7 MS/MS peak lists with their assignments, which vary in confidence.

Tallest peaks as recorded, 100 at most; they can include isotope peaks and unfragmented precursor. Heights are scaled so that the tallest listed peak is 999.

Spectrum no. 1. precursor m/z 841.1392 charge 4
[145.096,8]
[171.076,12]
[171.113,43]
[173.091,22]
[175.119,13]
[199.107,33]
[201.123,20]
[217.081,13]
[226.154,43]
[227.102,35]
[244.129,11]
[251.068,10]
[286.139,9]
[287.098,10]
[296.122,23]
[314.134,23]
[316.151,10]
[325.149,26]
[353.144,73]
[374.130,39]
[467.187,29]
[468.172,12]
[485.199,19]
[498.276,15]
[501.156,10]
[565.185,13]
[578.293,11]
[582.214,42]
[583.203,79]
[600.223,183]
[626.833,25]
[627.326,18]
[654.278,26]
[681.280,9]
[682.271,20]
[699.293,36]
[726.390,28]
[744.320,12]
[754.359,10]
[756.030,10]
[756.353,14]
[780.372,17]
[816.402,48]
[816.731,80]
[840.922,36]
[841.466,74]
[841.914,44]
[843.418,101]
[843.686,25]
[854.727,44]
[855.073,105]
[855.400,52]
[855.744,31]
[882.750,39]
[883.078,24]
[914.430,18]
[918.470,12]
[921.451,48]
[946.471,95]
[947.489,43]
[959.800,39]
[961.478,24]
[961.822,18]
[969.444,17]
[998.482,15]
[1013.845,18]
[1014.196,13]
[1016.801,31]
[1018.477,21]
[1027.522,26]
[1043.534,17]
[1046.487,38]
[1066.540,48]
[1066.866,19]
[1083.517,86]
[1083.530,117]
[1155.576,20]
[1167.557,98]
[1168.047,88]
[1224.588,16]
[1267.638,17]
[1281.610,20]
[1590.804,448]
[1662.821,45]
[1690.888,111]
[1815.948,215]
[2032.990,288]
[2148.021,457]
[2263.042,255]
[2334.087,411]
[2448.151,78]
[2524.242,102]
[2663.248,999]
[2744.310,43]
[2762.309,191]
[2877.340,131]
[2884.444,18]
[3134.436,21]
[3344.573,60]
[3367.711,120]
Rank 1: VGDKLPEC[Carbamidomethyl]EADDGC[Carbamidomethyl]PKPPEIAHGYVEHSVR 90%
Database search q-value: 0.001; Specificity: one end was not made by the enzyme; Stretches of unproven order: V1-E9, G13-C14, P15-K16, P17-E19, I20-A21, G23-Y24, H27-V29
Peak assignments: y1 175.12 | y4 498.28 | y5 627.33 | y6 726.39 | y8 946.47 | y9 1083.53 | y11 1267.64 | y14 1590.80 | y16 1815.95 | y18 2032.99 | y19 2148.02 | y20 2263.04 | y21 2334.09 | y21^2 1167.56 | a3 244.13

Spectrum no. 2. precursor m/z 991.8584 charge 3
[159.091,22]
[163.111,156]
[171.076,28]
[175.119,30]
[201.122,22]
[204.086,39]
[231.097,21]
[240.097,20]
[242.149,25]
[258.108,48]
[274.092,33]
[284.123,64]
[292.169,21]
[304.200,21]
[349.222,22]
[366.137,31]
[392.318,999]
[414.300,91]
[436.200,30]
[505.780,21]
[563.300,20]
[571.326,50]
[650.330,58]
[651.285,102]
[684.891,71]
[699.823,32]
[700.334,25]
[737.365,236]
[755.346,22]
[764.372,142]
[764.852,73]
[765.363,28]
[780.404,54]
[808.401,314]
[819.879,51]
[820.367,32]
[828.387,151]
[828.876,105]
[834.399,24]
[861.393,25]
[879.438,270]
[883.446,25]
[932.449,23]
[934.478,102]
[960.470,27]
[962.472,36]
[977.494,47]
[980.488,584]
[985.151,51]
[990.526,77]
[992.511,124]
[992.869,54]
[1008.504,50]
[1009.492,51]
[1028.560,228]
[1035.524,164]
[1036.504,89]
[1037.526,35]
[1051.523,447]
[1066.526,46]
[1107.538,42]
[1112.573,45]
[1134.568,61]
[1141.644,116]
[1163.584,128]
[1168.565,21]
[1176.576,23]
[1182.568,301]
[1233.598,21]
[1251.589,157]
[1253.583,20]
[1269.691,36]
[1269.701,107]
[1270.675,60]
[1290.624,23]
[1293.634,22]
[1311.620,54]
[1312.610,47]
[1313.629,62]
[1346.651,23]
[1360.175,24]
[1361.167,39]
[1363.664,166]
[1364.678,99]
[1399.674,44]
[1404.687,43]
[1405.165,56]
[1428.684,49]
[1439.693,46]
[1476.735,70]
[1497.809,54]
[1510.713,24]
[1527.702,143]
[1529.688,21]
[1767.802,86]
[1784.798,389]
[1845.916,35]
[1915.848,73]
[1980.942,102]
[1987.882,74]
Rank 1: TELADKVTK[Acetyl]LQVELDNVTGLLSQSDSK 25% / TELADK[Acetyl]VTKLQVELDNVTGLLSQSDSK 10%
Peak assignments for the first candidate: y4 436.20 | y6 651.29 | y7 764.37 | y9 934.48 | y10 1035.52 | y13 1363.66 | y14 1476.74 | b2 231.10 | b9 1028.56 | b10 1141.64 | b10^2 571.33 | b11 1269.70 | b12^2 684.89 | b13 1497.81 | b23^2 1269.69 | y13-NH3 1346.65 | b9-H2O^2 505.78 | y13 13C 1364.68

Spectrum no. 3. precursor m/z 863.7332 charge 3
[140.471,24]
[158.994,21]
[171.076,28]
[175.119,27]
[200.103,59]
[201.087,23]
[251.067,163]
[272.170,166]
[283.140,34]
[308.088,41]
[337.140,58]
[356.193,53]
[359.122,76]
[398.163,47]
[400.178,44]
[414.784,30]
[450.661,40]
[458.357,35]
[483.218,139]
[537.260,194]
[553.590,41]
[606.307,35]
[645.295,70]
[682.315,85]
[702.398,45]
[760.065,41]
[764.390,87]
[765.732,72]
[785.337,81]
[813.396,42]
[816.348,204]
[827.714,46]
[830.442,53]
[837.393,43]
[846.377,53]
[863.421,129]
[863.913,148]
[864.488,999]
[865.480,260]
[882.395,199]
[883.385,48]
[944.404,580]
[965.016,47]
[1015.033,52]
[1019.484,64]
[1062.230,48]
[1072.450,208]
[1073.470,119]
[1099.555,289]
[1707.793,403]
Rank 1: AQEAPGQAEPPAAAEVQGAGNEN[Deamidated]EPR 65% / AQEAPGQAEPPAAAEVQGAGN[Deamidated]ENEPR 20%
Peak assignments for the first candidate: y1 175.12 | y2 272.17 | y7 816.35 | y9 944.40 | y17 1707.79 | b2 200.10 | b4 400.18 | b7 682.32 | b9 882.40 | int(EA) 201.09 | int(PGQ) 283.14 | int(VQGA) 356.19 | int(NEN[Deamidated]) 359.12 | int(PGQAE) 483.22

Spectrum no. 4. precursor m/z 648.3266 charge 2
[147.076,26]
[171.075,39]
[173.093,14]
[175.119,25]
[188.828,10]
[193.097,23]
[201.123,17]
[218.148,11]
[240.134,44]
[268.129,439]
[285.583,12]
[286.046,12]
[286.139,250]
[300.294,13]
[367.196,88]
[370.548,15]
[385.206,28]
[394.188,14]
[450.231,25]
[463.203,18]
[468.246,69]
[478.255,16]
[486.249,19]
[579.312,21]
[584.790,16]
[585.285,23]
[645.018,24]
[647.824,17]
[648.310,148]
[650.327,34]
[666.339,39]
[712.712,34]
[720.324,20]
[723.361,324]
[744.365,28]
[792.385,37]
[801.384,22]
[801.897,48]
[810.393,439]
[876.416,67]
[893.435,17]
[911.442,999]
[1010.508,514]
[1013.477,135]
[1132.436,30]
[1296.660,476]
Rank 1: EK[Formyl]VTSGSTTTTR 85%
Stretches of unproven order: E1-K2
Peak assignments: y1 175.12 | y4 478.26 | y5 579.31 | y6 666.34 | y7 723.36 | y8 810.39 | y9 911.44 | y10 1010.51 | b2 286.14 | b3 385.21 | b4 486.25 | y8-H2O 792.39 | y9-H2O 893.44 | b2-H2O 268.13 | b3-H2O 367.20 | b4-H2O 468.25 | int(VT) 201.12

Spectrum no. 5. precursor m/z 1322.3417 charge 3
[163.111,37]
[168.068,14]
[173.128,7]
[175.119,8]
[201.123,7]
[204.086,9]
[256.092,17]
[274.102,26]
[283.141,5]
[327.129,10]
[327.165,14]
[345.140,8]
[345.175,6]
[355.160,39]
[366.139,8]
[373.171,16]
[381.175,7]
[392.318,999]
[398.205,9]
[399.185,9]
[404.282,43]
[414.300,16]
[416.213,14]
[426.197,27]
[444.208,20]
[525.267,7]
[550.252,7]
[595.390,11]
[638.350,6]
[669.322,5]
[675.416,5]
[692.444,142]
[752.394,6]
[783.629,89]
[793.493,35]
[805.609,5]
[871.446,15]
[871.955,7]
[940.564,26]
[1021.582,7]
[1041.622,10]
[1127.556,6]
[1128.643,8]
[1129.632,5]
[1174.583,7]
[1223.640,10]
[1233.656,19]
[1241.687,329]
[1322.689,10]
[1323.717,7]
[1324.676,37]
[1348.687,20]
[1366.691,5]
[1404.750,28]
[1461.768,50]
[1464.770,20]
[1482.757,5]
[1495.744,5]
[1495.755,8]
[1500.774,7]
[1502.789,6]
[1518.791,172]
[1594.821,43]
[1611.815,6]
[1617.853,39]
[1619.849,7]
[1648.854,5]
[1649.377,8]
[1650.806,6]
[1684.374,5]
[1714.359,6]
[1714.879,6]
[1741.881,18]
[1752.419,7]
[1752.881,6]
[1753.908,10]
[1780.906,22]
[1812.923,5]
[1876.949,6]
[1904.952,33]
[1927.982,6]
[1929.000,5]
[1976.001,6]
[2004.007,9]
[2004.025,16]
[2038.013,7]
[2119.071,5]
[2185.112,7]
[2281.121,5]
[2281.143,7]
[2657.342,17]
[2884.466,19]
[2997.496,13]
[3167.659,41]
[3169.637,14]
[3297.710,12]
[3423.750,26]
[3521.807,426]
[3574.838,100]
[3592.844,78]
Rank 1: GDTVAPGAEGLLNLRPDDFVFYVGGYP[Oxidation]STFTPPPLLR 70%
Peak assignments: y1 175.12 | y5 595.39 | y6 692.44 | y7 793.49 | y8 940.56 | y10 1128.64 | y11 1241.69 | y12 1404.75 | y13 1461.77 | y14 1518.79 | y15 1617.85 | y16 1780.91 | y17 1927.98 | y23 2657.34 | y25 2884.47 | y28 3167.66 | y29^2 1648.85 | y30^2 1684.37 | y32 3521.81 | y33 3592.84 | b3 274.10 | b4 373.17 | b5 444.21 | b8 669.32 | b15 1464.77 | b20 2038.01 | b22^2 1174.58 | y6-NH3 675.42 | y14-H2O 1500.77 | y32-NH3^2 1752.88 | y33-H2O 3574.84 | b3-H2O 256.09 | b4-H2O 355.16 | b5-H2O 426.20 | a4 345.18 | a5 416.21 | int(TV-CO) 173.13 | int(TV) 201.12 | int(PGAEGL) 525.27 | int(P[Oxidation]STFT) 550.25 | y17 13C 1929.00

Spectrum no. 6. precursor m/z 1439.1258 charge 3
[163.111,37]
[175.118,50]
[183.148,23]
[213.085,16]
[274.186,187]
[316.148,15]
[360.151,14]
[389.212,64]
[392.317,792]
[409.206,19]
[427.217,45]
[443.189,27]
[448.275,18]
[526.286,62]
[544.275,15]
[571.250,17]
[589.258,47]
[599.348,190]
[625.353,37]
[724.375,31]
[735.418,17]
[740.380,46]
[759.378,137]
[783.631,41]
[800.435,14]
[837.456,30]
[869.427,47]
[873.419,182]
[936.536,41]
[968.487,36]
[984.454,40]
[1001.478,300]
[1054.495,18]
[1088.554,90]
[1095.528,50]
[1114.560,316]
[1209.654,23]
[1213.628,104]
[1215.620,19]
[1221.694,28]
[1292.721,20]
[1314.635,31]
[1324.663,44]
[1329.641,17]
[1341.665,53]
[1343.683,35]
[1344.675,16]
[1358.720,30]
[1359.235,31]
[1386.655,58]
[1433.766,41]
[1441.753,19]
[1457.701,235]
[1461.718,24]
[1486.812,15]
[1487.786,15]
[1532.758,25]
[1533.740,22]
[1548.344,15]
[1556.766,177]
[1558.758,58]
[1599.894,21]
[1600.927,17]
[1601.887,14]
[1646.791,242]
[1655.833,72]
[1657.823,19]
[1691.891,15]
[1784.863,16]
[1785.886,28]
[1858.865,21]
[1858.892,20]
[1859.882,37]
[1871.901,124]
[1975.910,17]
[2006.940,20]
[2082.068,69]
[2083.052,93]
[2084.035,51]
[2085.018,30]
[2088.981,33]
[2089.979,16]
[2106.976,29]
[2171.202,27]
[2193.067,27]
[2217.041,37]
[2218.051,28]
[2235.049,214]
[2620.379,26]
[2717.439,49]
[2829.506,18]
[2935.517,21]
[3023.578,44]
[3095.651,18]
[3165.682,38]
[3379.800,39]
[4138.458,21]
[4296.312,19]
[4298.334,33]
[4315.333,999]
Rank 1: LLSHC[Carbamidomethyl]LLVTLAAH[Carbamidomethyl]LPAEFTPAVHASLDKFLASVSTVLTSK 40%
Peak assignments: y4 448.28 | y7 735.42 | y21 2171.20 | y26^2 1358.72 | y27 2829.51 | y28 3023.58 | y30 3165.68 | y32 3379.80 | b6 724.38 | b7 837.46 | b8 936.54 | b11 1221.69 | b12 1292.72 | b13 1486.81 | b14 1599.89 | b14^2 800.44 | b24 2620.38 | b27 2935.52 | precursor 4315.33

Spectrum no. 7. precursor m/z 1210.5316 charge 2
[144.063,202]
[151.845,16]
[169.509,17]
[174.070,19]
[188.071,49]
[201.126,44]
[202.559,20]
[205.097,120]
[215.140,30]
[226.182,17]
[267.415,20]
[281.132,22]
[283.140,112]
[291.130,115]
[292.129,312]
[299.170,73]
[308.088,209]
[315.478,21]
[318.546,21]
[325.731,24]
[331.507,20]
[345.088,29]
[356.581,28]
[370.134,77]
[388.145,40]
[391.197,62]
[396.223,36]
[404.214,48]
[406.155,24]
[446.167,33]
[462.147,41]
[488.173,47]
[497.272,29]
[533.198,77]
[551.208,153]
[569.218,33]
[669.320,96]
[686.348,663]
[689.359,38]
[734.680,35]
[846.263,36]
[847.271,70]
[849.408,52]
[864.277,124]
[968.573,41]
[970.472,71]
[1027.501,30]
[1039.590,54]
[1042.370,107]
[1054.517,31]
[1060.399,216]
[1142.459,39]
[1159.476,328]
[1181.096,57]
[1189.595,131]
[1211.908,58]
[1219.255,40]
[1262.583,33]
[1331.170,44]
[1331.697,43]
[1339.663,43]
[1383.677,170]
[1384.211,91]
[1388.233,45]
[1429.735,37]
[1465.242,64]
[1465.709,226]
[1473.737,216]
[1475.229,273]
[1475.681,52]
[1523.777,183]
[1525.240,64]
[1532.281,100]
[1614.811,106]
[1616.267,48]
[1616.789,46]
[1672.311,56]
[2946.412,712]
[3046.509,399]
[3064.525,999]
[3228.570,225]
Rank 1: DSC[Carbamidomethyl]QGDSGGPVVC[Carbamidomethyl]NGQLQGIVSW 90%
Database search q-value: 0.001; Specificity: one end was not made by the enzyme; Stretches of unproven order: D1-G9, P10-V11, C13-L17, Q18-I20
Peak assignments: y1 205.10 | y2 292.13 | y3 391.20 | y6 689.36 | b9 864.28 | b11 1060.40 | b12 1159.48 | b3-H2O 345.09 | b9-H2O 846.26

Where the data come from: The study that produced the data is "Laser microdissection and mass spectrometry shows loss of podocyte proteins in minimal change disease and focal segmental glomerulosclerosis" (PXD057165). Source species: Homo sapiens. Digestion enzyme: trypsin. The spectra were recorded on Q Exactive.